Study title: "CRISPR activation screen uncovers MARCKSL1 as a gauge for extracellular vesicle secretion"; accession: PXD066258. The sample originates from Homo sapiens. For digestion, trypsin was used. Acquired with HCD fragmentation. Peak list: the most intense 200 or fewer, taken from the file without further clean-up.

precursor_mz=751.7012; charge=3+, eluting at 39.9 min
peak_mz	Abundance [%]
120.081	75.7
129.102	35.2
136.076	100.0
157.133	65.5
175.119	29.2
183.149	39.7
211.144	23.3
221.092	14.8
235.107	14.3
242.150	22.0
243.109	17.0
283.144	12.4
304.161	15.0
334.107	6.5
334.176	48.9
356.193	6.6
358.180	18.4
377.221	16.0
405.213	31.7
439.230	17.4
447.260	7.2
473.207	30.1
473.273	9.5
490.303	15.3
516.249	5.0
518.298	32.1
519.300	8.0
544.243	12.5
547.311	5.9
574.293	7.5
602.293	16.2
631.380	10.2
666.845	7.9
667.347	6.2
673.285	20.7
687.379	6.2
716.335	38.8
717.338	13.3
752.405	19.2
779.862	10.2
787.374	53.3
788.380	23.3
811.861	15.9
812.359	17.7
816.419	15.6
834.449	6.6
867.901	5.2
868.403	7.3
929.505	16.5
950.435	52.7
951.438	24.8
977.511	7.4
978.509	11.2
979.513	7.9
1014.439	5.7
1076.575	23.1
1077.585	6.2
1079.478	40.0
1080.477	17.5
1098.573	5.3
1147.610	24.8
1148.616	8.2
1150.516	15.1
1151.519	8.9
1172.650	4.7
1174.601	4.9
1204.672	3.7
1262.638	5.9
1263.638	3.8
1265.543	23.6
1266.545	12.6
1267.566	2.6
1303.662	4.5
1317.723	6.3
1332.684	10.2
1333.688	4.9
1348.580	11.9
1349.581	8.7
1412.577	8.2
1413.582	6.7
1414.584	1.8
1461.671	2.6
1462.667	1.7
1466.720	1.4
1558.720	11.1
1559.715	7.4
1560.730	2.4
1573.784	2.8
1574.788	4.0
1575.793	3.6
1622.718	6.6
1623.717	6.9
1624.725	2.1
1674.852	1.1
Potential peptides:
* AIGYLIPLM[Oxidation]DAEYANYYTR, very strong, 99%
Mods: oxidation on M9
Formula: C104H153N23O31S
Precursor mass error: -0.3 ppm
Bonds covered: 14 of 18
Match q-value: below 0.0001
Protein match: Splicing factor 3B subunit 1 (SF3B1, O75533)
Neutral mass: 2252.082 Da
Residues whose order the peaks leave open: A1-G3, P7-L8, Y17-T18
Fragment matches:
  136.076 Y immonium
  157.133 a2
  787.374 y6
  950.435 y7
  334.176 int IGY
  1079.478 y8
  183.149 int IP-CO
  716.335 y5
  518.298 b5
  405.213 b4
  473.207 int PLM[Oxidation]D
  175.119 y1
  951.438 y7 isotope
  1265.543 y10
  788.380 y6 isotope
  211.144 int IP
  242.150 b3
  673.285 int PLM[Oxidation]DAE
  358.180 int PLM[Oxidation]
  812.359 y13++ isotope
  1080.477 y8 isotope
  439.230 y3
  602.293 y4
  377.221 a4
  811.861 y13++
  490.303 a5
  1150.516 y9
  221.092 int GY
  235.107 int YA
  717.338 y5 isotope
  1266.545 y10 isotope
  544.243 int PLM[Oxidation]DA
  1348.580 y11-CH4SO
  1558.720 y13-CH4SO
  631.380 b6
  779.862 y13-CH4SO++
  1151.519 y9 isotope
  1349.581 y11-CH4SO isotope
  1412.577 y11
  519.300 b5 isotope
  1559.715 y13-CH4SO isotope
  868.403 y14++
  447.260 int IGYL
  1623.717 y13 isotope
  1413.582 y11 isotope
  1622.718 y13
  334.107 int M[Oxidation]DA
  1303.662 b12
  1461.671 y12-CH4SO
  1560.730 y13-CH4SO 2nd isotope
  1624.725 y13 2nd isotope
  1414.584 y11 2nd isotope
  1462.667 y12-CH4SO isotope
  1466.720 b13